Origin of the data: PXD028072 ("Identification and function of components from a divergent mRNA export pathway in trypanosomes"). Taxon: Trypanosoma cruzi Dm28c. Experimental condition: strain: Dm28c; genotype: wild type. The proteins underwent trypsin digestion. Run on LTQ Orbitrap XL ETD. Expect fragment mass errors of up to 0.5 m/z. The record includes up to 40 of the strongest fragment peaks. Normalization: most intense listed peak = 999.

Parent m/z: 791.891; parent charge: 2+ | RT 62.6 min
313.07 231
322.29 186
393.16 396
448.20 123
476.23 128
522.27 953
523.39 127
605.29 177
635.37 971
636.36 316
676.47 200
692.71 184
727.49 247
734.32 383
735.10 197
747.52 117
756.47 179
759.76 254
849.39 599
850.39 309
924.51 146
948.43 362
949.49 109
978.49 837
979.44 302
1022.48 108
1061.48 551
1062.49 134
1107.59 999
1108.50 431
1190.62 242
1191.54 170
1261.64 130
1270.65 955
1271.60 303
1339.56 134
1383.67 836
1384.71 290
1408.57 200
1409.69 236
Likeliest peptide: AQLYEEDVLEAFR
P(correct): 99%
Chemical formula: C71H107N17O24
Measured neutral mass: 1581.767 Da
Residues the ladder does not order: D7-V8
Ion assignments: 1107.59: y9; 635.37: y5; 1270.65: y10; 522.27: y4; 978.49: y8; 1383.67: y11; 849.39: y7; 1061.48: b9; 1108.50: y9 13C; 393.16: y3; 734.32: y6 or b6; 948.43: b8; 636.36: y5 13C; 850.39: y7 13C; 1271.60: y10 13C; 979.44: y8 13C; 1384.71: y11 13C; 1190.62: b10; 313.07: b3; 1408.57: b12; 322.29: y2; 756.47: y12^2; 605.29: b5; 1191.54: b10 13C; 1062.49: b9 13C; 1261.64: b11; 476.23: b4; 523.39: y4 13C; 448.20: a4; 747.52: y12-H2O^2; 949.49: b8 13C